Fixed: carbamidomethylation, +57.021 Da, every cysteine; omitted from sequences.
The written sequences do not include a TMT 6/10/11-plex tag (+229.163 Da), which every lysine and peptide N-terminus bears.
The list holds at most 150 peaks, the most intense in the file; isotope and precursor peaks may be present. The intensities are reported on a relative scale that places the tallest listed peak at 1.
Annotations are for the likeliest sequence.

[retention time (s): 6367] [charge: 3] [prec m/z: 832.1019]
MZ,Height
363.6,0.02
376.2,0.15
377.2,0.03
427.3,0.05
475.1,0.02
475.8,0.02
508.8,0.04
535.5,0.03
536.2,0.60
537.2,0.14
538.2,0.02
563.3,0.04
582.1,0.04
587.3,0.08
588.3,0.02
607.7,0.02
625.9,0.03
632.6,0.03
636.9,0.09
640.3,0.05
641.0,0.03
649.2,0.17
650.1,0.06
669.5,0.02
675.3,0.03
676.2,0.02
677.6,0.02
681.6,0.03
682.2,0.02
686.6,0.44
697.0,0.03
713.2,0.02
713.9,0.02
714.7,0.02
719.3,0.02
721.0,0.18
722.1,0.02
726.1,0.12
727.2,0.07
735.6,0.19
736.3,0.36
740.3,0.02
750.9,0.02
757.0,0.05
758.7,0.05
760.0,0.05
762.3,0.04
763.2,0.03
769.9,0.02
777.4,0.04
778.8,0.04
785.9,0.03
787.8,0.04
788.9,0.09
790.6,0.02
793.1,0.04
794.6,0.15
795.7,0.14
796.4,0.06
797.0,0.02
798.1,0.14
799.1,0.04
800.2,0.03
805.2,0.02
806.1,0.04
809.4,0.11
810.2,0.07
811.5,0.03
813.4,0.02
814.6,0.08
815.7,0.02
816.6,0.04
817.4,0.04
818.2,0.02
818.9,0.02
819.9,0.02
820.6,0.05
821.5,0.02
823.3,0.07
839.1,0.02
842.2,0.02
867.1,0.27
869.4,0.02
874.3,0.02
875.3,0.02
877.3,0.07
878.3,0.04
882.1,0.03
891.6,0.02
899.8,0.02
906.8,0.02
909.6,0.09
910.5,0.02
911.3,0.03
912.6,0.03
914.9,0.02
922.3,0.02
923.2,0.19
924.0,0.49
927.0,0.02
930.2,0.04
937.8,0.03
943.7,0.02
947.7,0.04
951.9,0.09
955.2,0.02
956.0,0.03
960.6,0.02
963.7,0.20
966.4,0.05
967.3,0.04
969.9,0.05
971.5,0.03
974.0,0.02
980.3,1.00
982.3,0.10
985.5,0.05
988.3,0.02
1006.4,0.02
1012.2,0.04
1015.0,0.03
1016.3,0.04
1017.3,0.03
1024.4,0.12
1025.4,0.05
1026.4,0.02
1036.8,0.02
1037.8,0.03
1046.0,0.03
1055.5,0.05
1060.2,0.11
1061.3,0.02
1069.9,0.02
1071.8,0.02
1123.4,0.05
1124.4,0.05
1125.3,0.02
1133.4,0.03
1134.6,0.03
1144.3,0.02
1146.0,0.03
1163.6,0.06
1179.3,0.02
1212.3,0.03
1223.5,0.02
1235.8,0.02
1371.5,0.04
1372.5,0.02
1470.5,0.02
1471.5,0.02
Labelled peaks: 980.3 (b16^2); 536.2 (y2); 686.6 (b11^2); 736.3 (b12^2); 867.1 (b14^2); 923.2 (b15^2); 649.2 (y3); 376.2 (y1); 537.2 (y2 isotope); 1024.4 (y6); 809.4 (b13^2); 1060.2 (b17^2); 636.9 (b10^2); 650.1 (y3 isotope); 1025.4 (y6 isotope); 762.3 (y4); 1016.3 (b8); 1371.5 (b11); 377.2 (y1 isotope); 1017.3 (b8 isotope); 1372.5 (b11 isotope)
Candidates, best first:
- ASSPDDDVQQVVFDLICK (fairly high, 90%)
Mods: only the fixed ones
Monoisotopic mass: 2493.2827 Da
Error: +0.5 ppm
Intensity explained: 42%
Bonds covered: 9 of 17
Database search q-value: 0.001
Organism: Mus musculus
Neutral mass: 2493.284 Da
Stretches of unproven order: A1-V8

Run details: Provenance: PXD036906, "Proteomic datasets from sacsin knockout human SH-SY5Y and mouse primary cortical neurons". Derived from Mus musculus. Protease for the digest: trypsin. The method of fragmentation was CID. Fragment tolerance: 0.5 m/z.